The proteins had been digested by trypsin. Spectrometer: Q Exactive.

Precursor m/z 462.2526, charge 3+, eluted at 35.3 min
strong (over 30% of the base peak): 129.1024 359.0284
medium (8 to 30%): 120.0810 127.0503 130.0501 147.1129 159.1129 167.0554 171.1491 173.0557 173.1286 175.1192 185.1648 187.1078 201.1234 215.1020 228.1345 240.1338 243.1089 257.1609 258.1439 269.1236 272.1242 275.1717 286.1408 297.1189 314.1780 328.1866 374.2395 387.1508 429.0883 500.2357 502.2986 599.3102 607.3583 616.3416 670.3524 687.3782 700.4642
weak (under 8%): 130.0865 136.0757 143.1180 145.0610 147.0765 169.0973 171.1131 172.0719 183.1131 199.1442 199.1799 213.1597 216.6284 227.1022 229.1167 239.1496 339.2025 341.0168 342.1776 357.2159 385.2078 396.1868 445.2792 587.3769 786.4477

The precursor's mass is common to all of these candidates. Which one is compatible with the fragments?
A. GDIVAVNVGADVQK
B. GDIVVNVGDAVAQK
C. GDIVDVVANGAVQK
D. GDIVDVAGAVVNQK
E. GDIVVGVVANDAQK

GDIVDVVANGAVQK, choice C. Ion matches (b and y): 6 for A, 6 for B, 13 for C, 9 for D and 5 for E.

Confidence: 99%
Interpreted peaks: {"129.1024": "y1-H2O", "258.1439": "a3", "687.3782": "y7", "243.1089": "ANG internal", "275.1717": "y2", "616.3416": "y6", "502.2986": "y5", "257.1609": "y2-H2O", "286.1408": "b3", "374.2395": "y3", "328.1866": "DIV internal", "228.1345": "GAV internal", "599.3102": "b6", "173.0557": "b2", "500.2357": "b5", "670.3524": "y7-NH3", "147.1129": "y1", "385.2078": "b4", "786.4477": "y8", "445.2792": "y4", "357.2159": "y3-NH3", "145.0610": "a2", "130.0865": "y1-NH3", "342.1776": "VANG internal"}